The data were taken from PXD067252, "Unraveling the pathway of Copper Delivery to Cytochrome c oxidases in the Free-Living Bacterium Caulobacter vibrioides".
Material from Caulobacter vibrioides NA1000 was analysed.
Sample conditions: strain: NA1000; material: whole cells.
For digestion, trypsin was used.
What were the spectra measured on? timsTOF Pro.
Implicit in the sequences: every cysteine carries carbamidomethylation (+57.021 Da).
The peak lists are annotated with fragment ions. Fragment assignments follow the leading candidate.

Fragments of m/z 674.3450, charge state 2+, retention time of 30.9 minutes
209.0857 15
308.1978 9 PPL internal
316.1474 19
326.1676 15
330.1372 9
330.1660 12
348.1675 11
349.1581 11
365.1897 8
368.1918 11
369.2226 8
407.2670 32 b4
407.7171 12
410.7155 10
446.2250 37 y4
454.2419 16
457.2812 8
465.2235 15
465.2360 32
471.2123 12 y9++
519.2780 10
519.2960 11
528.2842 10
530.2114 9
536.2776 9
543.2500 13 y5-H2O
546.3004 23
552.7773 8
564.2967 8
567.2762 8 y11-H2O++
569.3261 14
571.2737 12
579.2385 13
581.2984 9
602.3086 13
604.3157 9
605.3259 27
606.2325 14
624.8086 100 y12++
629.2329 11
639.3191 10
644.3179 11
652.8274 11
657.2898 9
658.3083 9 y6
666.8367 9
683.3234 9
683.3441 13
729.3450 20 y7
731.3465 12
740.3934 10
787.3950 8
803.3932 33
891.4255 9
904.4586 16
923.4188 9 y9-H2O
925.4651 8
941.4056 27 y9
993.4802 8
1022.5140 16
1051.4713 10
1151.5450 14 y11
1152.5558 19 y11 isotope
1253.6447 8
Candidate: VPPLPDAPDPSDK 99%
Modified residues: none; Molecular formula: C60H94N14O21; Theoretical neutral mass: 1346.6718 Da; Precursor error: +2.7 ppm; Share of listed intensity explained: 33%; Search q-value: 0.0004; Residues the ladder does not order: P3-L4, P5-D6, P8-D9, P10-K13